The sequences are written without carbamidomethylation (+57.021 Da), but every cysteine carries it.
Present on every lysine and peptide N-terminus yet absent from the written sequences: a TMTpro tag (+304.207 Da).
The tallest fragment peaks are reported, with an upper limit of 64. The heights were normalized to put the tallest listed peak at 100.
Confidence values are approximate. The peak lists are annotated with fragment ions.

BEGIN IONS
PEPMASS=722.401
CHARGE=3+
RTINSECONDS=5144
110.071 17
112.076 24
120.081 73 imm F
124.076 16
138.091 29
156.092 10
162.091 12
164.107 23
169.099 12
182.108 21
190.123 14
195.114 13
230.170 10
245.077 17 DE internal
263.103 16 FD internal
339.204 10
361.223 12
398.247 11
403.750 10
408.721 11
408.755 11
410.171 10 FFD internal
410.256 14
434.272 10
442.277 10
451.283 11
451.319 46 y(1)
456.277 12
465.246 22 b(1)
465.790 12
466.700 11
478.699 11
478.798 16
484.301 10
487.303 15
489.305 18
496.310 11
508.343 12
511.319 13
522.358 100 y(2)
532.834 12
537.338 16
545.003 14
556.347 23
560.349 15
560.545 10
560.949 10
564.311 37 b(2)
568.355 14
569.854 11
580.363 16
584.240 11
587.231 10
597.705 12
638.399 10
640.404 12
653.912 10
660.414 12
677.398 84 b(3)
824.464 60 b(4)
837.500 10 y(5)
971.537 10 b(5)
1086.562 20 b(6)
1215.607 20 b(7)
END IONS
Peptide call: CVLFFDELDSIAK (prob. 99%)
Formula: C87[13C]14H159N17[15N]4O28S
Explained intensity: 44%
Bond coverage: 10 of 12
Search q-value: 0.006
From protein: Transitional endoplasmic reticulum ATPase (VCP, P55072)
Species: Homo sapiens
Measured neutral mass: 2164.181 Da

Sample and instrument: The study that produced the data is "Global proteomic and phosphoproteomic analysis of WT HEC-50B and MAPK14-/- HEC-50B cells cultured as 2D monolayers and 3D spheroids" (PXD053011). This one is from Homo sapiens. The sample: strain: HEC-50B; material: cells; time: 12 days culture; extract: phosphopeptides (Fe-NTA enrichment); mixed conditions: wild type and MAPK14 knockout, 2D monolayer and 3D spheroid; fraction: 4. enzyme=trypsin. Data were collected with HCD fragmentation on Orbitrap Exploris 480.